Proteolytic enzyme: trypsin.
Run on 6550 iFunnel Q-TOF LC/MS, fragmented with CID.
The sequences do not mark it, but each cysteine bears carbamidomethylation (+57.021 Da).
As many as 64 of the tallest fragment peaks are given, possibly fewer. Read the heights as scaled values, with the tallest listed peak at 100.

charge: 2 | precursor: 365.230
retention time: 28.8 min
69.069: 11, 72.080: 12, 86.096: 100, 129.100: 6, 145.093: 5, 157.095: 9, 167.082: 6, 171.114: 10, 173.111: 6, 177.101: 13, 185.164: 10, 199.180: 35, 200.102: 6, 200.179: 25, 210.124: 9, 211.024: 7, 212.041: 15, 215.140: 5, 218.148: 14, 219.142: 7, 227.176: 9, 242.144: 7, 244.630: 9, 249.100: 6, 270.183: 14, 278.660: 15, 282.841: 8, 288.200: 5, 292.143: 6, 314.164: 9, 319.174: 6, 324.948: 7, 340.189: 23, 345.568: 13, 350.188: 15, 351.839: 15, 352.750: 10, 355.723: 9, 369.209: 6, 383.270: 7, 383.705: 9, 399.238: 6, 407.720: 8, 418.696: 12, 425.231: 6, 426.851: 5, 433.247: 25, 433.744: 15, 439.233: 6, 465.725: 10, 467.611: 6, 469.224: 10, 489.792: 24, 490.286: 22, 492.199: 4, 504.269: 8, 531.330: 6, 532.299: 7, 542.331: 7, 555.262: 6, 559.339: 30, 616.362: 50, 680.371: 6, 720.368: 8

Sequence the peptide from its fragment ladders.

The 2+ precursor ion, m/z 365.230, has neutral mass 728.445 Da.

y series | from C-terminus | start H2O + H+ (19.018):
y2 218.148: +199.130 = possibly A + K (order not shown)
y? 559.339: +341.191 = an unassigned stretch
y? 616.362: +57.023 = G
How far from the last y ion to MH+? 113.09 = L/I

In the b series, reading runs from the N-terminus and begins at a proton (1.007):
b2 171.114: +170.107 = possibly A + V, or G + L/I (order not shown)
b3 270.183: +99.069 = V
b4 383.270: +113.087 = L/I
The whole peptide (MH+ - H2O) lies 328.17 above the last b ion, matching an unassigned stretch

The complement of y 218.148 lies 129.04 from b 383.270: E

Combined: LGVLE{199.130}. These steps give only the mass of each gap. I and L are not distinguished.

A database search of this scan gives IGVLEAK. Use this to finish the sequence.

AK weighs 199.132, for the gap of 199.130.
The whole peptide comes to 728.443 Da, against 728.445 measured.

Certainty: high
Lower-ranked matches: AVVELAK (very low)
Assigned peaks, assuming the first: 72.08 immonium V; 86.10 immonium L/I; 171.11 b2; 218.15 y2; 270.18 b3; 383.27 b4; 559.34 y5; 616.36 y6